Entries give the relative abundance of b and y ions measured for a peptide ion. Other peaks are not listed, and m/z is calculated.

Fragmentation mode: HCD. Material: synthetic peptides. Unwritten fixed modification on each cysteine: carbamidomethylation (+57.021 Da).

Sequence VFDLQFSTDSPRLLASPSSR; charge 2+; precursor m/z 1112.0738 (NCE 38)
175.1190 19 y1
247.1441 11 b2
262.1510 3 y2
362.1711 48 b3
446.2358 14 y4
475.2551 6 b4
533.2678 10 y5
542.3171 9 y10++
585.8331 100 y11++
603.3137 4 b5
604.3049 12 y6
643.3466 5 y12++
693.8704 1 y13++
717.3890 11 y7
737.3864 4 y14++
750.3821 2 b6
810.9207 4 y15++
830.4730 10 y8
874.9500 3 y16++
931.4919 48 y17++
989.0054 1 y18++
1053.4888 3 b9
1062.5397 1 y19++
1170.6589 6 y11

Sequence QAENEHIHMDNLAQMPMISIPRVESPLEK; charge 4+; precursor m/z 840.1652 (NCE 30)
147.1128 19 y1
200.1030 19 b2
276.1554 14 y2
329.1456 3 b3
486.2922 13 y4
527.7982 3 y9++
532.6324 6 y14+++
573.3243 7 y5
627.8563 6 y11++
660.2753 14 b11++
684.3983 9 y12++
709.2900 12 b6
716.8173 12 b12++
749.9185 7 y13++
752.3359 16 b13++
798.4449 100 y14++
801.4352 3 y7
816.3652 9 b14++
863.9651 22 y15++
927.9944 9 y16++
929.4765 3 y24+++
963.5130 14 y17++
972.4907 4 y25+++
1053.5193 5 y27+++
1054.5891 32 y9
1167.6732 5 y10
1254.7052 23 y11
1367.7893 7 y12
1498.8298 4 y13
1595.8826 19 y14

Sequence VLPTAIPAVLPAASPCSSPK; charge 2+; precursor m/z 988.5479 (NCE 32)
147.1128 3 y1
213.1598 6 b2
244.1656 4 y2
482.2973 54 b5
595.3813 19 b6
675.3130 35 y6
762.3451 11 y7
833.3822 10 y8
904.4193 3 y9
1001.4720 60 y10
1114.5562 16 y11
1213.6245 9 y12
1284.6616 4 y13
1381.7144 100 y14
1494.7985 7 y15